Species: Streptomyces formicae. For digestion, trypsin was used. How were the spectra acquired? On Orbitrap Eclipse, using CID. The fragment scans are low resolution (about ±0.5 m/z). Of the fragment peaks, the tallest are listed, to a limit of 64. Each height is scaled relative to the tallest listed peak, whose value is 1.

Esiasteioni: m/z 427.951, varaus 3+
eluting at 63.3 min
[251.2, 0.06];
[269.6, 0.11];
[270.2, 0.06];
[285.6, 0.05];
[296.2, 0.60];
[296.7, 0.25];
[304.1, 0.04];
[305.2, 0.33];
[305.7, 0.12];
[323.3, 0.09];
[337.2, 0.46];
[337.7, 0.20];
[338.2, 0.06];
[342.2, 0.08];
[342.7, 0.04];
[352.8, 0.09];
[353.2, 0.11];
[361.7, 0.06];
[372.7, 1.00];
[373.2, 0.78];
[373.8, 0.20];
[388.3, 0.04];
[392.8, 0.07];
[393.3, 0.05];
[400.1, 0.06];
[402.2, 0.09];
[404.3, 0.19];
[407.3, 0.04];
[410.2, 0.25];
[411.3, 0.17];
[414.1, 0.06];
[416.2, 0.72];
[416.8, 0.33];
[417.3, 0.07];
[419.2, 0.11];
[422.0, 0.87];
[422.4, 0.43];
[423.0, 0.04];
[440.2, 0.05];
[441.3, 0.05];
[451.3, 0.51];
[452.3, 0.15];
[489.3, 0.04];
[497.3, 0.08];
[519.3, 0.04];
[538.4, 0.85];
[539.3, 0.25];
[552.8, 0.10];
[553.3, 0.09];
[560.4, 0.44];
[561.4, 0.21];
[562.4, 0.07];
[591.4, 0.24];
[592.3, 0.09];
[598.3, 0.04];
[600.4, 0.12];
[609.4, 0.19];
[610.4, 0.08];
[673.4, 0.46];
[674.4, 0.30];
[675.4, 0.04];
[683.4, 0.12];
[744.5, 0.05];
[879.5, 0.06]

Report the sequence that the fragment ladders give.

The uncharged mass of the precursor at m/z 427.951 (3+) is 1280.831 Da.

The y ions, taken from the C-terminus, build up from water plus a proton (19.018):
y1 451.3: +432.3 = K(+304.21)
y2 538.4: +87.1 = S
y3 609.4: +71.0 = A
From: last y ion; to: whole peptide (MH+); difference: 672.4 = a gap of unknown composition

b series from the N-terminal end, starting value H+ (1.007):
b2 489.3: +488.3 = a mass that would fit A + L/I, or P + S, after taking off the terminal +304.21
b3 560.4: +71.1 = A
b4 673.4: +113.0 = L/I
b5 744.5: +71.1 = A
The gap from the last b ion to the whole peptide (MH+, less water) is 519.3, which corresponds to a mass that would fit K(+304.21) + S

These steps get as far as (488.3 Da)ALASK[TMTpro], leaving the gaps open. Each L may be isoleucine.

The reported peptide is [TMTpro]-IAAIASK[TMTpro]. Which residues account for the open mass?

488.3 Da is [TMTpro]-IA, whose residues add up to 488.328.
Total: 1280.831 Da calculated, 1280.831 Da from the precursor.

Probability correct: 95%
Matched peaks: 451.3 (y(1) +K[TMTpro]), 538.4 (y(2) +S), 269.6 (y(2)^2), 609.4 (y(3) +A), 305.2 (y(3)^2), 361.7 (y(4)^2 +I), 489.3 (b(2) +[TMTpro]-IA), 560.4 (b(3) +A), 673.4 (b(4) +I), 337.2 (b(4)^2), 744.5 (b(5) +A), 372.7 (b(5)^2), 416.2 (b(6)^2 +S), 591.4 (y(3)-H2O), 352.8 (y(4)-H2O^2), 388.3 (y(5)-H2O^2), 407.3 (b(6)-H2O^2), 422.0 (p-H2O^3), 452.3 (y(1) isotope), 539.3 (y(2) isotope), 561.4 (b(3) isotope), 610.4 (y(3) isotope)